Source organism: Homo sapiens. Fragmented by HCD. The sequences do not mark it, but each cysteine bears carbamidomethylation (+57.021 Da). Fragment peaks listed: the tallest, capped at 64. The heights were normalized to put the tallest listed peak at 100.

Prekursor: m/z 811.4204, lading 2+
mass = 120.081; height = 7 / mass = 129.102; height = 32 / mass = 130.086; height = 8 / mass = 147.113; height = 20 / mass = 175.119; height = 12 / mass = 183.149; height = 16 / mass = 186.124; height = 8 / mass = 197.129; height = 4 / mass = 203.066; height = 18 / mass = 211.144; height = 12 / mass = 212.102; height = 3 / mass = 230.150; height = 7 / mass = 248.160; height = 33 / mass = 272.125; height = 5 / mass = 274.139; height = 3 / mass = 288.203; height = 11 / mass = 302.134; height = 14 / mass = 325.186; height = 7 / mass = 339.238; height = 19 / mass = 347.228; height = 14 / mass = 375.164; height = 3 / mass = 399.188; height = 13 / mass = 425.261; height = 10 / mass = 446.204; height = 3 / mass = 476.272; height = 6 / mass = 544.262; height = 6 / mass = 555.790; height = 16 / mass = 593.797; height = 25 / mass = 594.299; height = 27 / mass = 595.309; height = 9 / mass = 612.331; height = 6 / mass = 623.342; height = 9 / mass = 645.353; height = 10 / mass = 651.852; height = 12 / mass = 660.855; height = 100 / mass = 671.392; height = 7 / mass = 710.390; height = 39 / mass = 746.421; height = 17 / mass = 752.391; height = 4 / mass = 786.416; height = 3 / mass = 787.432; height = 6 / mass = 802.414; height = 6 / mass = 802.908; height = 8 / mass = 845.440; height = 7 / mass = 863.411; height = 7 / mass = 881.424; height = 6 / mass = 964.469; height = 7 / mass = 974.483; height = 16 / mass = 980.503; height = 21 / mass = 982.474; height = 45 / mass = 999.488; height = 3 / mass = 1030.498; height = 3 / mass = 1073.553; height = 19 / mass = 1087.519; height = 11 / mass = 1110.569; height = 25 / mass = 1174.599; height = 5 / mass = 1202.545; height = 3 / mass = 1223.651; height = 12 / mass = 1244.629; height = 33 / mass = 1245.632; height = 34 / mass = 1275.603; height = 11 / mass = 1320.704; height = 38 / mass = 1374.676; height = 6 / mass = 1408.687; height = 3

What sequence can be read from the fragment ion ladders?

The uncharged mass of the precursor at m/z 811.4204 (2+) is 1620.826 Da.

The y ladder begins at 19.018 (water plus a proton) and is read from the C-terminus:
y1 147.113: +128.095 = K
y2 248.160: +101.047 = T
y3 347.228: +99.068 = V
y4 476.272: +129.044 = E
y5 623.342: +147.070 = F
y6 752.391: +129.049 = E
y7 881.424: +129.033 = E
y8 982.474: +101.050 = T
y9 1110.569: +128.095 = K
y10 1223.651: +113.082 = L/I
y11 1320.704: +97.053 = P
Last y ion to MH+: 301.13 = residues not identified by this step

Here is the b series, read from the N-terminus and starting from a proton (1.007):
b2 203.066: +202.059 = a gap consistent with A + M, or D + S
b3 302.134: +99.068 = V
b4 399.188: +97.054 = P
b ion 999.488: +600.300 = residues not identified by this step
b ion 1275.603: +276.115 = a gap consistent with E + F
b ion 1374.676: +99.073 = V
Difference between MH+ less water and the last b ion: 229.15 = a gap consistent with K + T

So far the sequence reads [gap 202.059]VPLKTEEFEVTK, with masses in place of the unread parts. Any L could be I.

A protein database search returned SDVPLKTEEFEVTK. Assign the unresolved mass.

Gap 202.059 -> SD (202.059)
Whole peptide: calculated 1620.825 Da, measured 1620.826.

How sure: confident, 99%
Fragment assignments: imm F at 120.081 | y(1)-H2O at 129.102 | y(1)-NH3 at 130.086 | y(1) at 147.113 | internal-PL-CO at 183.149 | internal-VP at 197.129 | b(2) at 203.066 | internal-PL at 211.144 | y(2)-H2O at 230.150 | y(2) at 248.160 | a(3) at 274.139 | b(3) at 302.134 | internal-PLK at 339.238 | y(3) at 347.228 | b(4) at 399.188 | y(4) at 476.272 | y(9)++ at 555.790 | y(10)++ at 612.331 | y(5) at 623.342 | y(11)-H2O++ at 651.852 | y(11)++ at 660.855 | y(12)++ at 710.390 | y(6) at 752.391 | precursor-H2O++ at 802.414 | precursor-NH3++ at 802.908 | y(7)-H2O at 863.411 | y(7) at 881.424 | y(8)-H2O at 964.469 | y(8) at 982.474 | b(9) at 999.488 | y(9) at 1110.569 | y(10) at 1223.651 | b(11) at 1275.603 | y(11) at 1320.704 | b(12) at 1374.676